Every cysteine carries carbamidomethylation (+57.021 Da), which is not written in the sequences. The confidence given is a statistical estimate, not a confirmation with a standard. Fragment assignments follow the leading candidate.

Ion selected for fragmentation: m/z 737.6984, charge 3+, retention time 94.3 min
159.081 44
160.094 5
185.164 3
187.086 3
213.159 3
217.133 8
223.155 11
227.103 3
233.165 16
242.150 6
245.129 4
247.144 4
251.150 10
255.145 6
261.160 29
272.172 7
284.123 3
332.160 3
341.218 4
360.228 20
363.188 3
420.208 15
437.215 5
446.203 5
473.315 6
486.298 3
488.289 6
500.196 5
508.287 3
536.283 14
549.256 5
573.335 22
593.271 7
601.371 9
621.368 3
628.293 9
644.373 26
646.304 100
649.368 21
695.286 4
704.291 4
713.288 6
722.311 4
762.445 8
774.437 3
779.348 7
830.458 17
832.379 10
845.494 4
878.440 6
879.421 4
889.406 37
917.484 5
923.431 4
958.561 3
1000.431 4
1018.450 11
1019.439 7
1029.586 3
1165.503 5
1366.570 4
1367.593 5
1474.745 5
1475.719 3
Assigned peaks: 185.164 int(VL-CO), 213.159 int(VL), 217.133 int(PF-CO), 227.103 int(PE), 233.165 a2, 242.150 int(LQ), 245.129 int(PF), 247.144 int(FV), 261.160 b2, 284.123 int(PEG), 332.160 int(PFS), 341.218 int(VLQ), 360.228 b3, 363.188 y3, 420.208 y4, 446.203 int(PFSN), 473.315 b4, 488.289 int(FVLQ), 500.196 int(PEGSE), 549.256 y5, 593.271 int(PFSNF), 601.371 b5, 628.293 y6-H2O, 646.304 y6, 722.311 int(PFSNFE), 832.379 y7, 845.494 b7, 889.406 y8, 1000.431 y9-H2O, 1018.450 y9, 1165.503 y10
Suggested sequence: IFVLQPFSNFEGWPEGSEK (high)
Modified residues: none
Calculated mass: 2210.0684 Da
Precursor error: +2.2 ppm
Cleavages seen: 13 of 18
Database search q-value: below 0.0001
From protein: Xylose isomerase-like TIM barrel domain-containing protein (SMACR_01517, A0A8S8ZCJ0)
Location: 77-95
Taxon: Sordaria macrospora

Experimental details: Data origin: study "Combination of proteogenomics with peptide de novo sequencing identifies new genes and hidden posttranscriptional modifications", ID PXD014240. This one is from Sordaria macrospora. Experimental condition: strain: R19027 (wild type); genotype: wild type; genome: PRJNA391581; material: mycelium; time: 7 days; medium: BMM liquid medium; method: trypsin digestion, pH 8. Digest: trypsin.